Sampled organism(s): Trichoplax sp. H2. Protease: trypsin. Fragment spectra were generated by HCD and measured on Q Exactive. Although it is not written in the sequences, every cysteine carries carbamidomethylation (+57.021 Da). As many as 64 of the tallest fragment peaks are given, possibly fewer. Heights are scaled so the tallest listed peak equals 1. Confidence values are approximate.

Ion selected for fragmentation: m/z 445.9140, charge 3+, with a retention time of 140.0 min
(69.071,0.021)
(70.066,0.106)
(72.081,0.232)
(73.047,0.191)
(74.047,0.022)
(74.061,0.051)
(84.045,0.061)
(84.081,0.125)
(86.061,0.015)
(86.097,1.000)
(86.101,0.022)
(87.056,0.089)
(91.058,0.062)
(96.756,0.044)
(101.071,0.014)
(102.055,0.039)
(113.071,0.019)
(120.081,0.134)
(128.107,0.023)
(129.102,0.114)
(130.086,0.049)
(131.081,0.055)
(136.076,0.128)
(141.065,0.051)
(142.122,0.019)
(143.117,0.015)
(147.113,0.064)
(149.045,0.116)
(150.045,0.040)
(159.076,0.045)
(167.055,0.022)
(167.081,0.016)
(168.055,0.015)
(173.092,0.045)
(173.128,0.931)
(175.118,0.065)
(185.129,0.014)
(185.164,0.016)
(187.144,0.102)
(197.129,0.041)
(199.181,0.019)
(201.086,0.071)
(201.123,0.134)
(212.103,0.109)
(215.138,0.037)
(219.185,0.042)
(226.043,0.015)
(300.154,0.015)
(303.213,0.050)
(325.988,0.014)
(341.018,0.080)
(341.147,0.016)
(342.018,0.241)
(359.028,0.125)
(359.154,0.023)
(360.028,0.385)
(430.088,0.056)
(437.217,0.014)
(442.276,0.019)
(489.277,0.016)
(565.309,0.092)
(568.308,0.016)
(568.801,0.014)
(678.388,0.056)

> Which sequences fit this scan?
SLGTAEVIFDRK (prob. 99%)

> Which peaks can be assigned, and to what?
72.081 (imm. V), 74.061 (y1++), 84.045 (imm. E-H2O), 84.081 (imm. K-NH3), 86.097 (imm. L/I), 102.055 (imm. E), 120.081 (imm. F), 129.102 (y1-H2O), 130.086 (y1-NH3), 131.081 (int. GT-CO), 141.065 (int. GT-H2O), 147.113 (y1), 159.076 (int. GT), 173.092 (int. TA), 173.128 (a2), 201.086 (int. AE), 201.123 (b2), 300.154 (int. AEV), 303.213 (y2), 359.154 (int. GTAE), 489.277 (y8++), 565.309 (y4), 568.308 (y10++), 678.388 (y5)

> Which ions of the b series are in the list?
b2.

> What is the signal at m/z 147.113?
The ion at m/z 147.113 is y1, corresponding to the last residue (K), charge 1+.

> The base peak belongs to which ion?
m/z 86.097, ion imm. L/I, the immonium ion of leucine or isoleucine.